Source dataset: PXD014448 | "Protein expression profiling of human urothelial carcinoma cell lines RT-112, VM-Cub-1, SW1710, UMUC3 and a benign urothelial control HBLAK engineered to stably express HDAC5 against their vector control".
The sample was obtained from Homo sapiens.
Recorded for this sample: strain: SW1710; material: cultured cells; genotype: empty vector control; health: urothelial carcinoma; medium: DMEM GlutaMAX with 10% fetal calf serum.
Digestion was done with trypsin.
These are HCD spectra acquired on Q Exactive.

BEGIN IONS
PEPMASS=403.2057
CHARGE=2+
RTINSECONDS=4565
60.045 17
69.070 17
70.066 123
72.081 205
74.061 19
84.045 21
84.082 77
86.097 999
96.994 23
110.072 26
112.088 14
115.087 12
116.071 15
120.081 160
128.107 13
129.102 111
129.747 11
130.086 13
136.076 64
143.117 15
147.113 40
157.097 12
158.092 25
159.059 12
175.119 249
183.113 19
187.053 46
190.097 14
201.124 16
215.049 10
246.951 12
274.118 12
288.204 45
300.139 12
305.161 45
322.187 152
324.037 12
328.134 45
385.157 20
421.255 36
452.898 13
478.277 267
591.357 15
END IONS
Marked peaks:
- y1, 175.12
- y2, 322.19
- y3, 421.26
- y4, 478.28
- y5, 591.36
- b2, 215.05
- b3, 328.13
- b4, 385.16
- y1-NH3, 158.09
- y2-NH3, 305.16
- a2, 187.05
- a3, 300.14
- internal-GV-CO, 129.10
- internal-GV, 157.10
- imm(V), 72.08
- imm(L/I), 86.10
- imm(R-NH3), 112.09
- imm(F), 120.08
Likeliest peptide: C(pyrocam)ALGVFR
Conf.: 0.75
Measured neutral mass: 804.397 Da